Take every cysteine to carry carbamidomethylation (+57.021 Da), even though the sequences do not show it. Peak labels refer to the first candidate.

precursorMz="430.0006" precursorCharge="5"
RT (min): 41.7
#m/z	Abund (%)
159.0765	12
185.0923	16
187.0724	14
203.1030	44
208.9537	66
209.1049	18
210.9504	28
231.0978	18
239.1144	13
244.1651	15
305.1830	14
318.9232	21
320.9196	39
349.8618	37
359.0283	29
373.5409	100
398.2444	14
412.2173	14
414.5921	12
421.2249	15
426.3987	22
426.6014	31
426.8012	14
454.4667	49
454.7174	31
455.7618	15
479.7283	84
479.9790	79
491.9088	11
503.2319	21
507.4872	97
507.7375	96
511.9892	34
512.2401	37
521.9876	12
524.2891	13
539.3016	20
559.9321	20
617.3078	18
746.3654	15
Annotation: 305.1830: y3, 539.3016: y5, 398.2444: y7++, 455.7618: y8++, 524.2891: y9++, 349.8618: y9+++, 373.5409: y10+++, 746.3654: y13++, 559.9321: y15+++, 231.0978: b2, 203.1030: a2, 426.3987: parent-H2O^5, 426.6014: parent-NH3^5, 426.8012: parent-NH3^5 M+1
Best candidate: TETHGEEEDAHDKKPHASK
Est. probability: 0.99
Formula: C88H136N28O35 | Explained intensity: 30% | Protein match: Ubiquitin carboxyl-terminal hydrolase 3 (UBP3, Q01477) | Residues: 267-285 | Precursor neutral mass: 2144.967 Da | Stretches of unproven order: T1-E2, T3-H4, G5-E6, E7-D9, P15-H16, A17-K19

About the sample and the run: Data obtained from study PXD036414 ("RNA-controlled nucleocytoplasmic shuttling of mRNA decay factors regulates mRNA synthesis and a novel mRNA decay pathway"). Sample origin: Saccharomyces cerevisiae. The study asks how nucleocytoplasmic shuttling of the yeast mRNA decay factor Xrn1, imported by the karyopherin Kap120 through two nuclear localization sequences, controls mRNA synthesis and decay. Proteomics runs profile the interactome of FLAG-tagged Xrn1 purified from yeast. Sample conditions: treatment: anti-FLAG pull-down (bait Xrn1-FLAG); extract: SDS-PAGE in-gel tryptic digest. Protein digestion was performed with trypsin. Instrument and fragmentation method: Q Exactive, HCD.